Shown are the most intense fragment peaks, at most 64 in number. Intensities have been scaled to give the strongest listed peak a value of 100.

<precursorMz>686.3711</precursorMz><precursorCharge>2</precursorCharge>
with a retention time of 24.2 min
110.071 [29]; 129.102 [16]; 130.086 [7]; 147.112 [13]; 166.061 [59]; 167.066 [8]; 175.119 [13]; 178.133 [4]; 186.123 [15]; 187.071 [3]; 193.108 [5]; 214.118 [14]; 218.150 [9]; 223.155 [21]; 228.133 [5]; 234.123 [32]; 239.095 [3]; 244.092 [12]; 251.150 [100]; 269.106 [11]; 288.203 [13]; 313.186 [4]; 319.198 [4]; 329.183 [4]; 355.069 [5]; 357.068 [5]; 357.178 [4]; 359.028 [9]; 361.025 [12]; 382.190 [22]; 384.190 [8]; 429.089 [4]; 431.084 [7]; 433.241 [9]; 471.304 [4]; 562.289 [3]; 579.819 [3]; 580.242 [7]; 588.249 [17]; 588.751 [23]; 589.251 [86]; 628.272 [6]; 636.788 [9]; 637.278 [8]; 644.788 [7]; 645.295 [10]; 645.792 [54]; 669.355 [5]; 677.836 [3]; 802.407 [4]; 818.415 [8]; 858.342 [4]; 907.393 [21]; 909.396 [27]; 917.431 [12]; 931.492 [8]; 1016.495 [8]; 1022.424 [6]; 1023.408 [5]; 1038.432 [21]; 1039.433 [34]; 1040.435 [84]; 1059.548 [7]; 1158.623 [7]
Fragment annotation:
y1: 175.119
y7: 818.415
y8: 931.492
y9: 1059.548
y10: 1158.623
y10++: 579.819
b2: 214.118
b3: 313.186
a2: 186.123
Likeliest peptide: NVVQLTDNQGKR
Estimated confidence: good
Elemental formula: C56H98N20O20 | Error: +0.7 ppm | Bond coverage: 5 of 11

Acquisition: Proteins were digested with trypsin. Instrument = Q Exactive HF.